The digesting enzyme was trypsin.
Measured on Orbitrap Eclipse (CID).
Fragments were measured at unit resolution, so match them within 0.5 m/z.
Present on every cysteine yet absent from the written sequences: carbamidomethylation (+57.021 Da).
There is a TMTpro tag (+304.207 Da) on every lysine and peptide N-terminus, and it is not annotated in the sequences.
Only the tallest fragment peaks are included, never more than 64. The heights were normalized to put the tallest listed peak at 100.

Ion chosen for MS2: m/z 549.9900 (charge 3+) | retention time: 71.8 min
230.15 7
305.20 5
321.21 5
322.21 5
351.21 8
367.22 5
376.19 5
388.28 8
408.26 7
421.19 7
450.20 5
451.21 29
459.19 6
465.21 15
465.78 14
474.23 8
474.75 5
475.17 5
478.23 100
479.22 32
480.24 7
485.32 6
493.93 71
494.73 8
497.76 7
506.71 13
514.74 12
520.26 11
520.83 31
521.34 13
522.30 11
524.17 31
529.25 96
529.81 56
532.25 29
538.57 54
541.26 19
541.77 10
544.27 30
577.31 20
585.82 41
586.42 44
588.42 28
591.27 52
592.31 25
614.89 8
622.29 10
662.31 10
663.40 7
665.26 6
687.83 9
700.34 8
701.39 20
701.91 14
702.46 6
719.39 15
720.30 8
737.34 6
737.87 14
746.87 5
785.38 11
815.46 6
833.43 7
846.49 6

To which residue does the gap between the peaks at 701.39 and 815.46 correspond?
A difference of 114.07 is observed; it matches asparagine (N), residue mass 114.04.

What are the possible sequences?
VAIINNGALGM[Oxidation]VR - 99%

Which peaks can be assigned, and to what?
376.19 [a1], 421.19 [y3], 465.21 [b6(2+) or y9-18(2+)], 474.23 [y9(2+)], 478.23 [y4], 479.22 [y4 13C], 493.93 [b7(2+)], 520.26 [b8-18(2+)], 529.25 [b8(2+)], 544.27 [precursor-18(3+)], 585.82 [b9(2+)], 588.42 [b3], 591.27 [y5], 592.31 [y5 13C], 662.31 [y6], 687.83 [b11(2+)], 701.39 [b4], 719.39 [y7], 720.30 [y7 13C], 815.46 [b5], 833.43 [y8]